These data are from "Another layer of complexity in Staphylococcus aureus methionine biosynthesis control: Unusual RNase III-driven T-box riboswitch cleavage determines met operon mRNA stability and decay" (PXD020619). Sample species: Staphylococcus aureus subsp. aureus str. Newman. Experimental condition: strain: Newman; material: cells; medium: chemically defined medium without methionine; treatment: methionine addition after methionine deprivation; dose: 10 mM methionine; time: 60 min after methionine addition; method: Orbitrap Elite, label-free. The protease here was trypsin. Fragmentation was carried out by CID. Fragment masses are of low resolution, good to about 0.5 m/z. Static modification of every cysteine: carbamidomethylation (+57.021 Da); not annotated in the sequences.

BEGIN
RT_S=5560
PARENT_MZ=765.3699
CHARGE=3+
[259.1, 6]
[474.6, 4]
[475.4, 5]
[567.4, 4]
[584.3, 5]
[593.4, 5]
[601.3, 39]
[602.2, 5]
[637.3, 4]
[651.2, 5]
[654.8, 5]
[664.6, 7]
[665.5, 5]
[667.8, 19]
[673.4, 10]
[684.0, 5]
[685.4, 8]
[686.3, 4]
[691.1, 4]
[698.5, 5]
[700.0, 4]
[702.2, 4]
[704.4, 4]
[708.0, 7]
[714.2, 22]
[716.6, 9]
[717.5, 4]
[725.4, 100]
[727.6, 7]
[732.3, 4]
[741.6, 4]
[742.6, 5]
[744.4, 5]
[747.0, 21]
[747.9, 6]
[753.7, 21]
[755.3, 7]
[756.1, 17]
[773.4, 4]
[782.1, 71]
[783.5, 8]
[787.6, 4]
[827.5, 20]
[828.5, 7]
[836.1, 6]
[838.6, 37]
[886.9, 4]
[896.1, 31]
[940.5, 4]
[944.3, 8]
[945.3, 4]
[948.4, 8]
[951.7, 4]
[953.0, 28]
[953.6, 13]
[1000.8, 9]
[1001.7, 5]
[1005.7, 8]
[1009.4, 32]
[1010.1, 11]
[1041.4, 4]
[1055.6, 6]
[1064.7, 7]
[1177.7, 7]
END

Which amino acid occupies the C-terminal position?
Lysine, written K.

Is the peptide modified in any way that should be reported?
Yes. Modification list: oxidation on M2.

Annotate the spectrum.
475.4,y4
704.4,y6
948.4,y8
1005.7,y9
567.4,y10^2
667.8,y12^2
725.4,y13^2
782.1,y14^2
838.6,y15^2
896.1,y16^2
953.0,y17^2
1009.4,y18^2
732.3,b6
259.1,b2-H2O
601.3,b5-H2O
714.2,b6-H2O
827.5,b7-H2O
1000.8,y18-H2O^2 or y18-NH3^2
828.5,b7-H2O 13C

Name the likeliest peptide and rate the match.
* EM[Oxidation]LNDLIDSNKGPFNDNTIK (99%)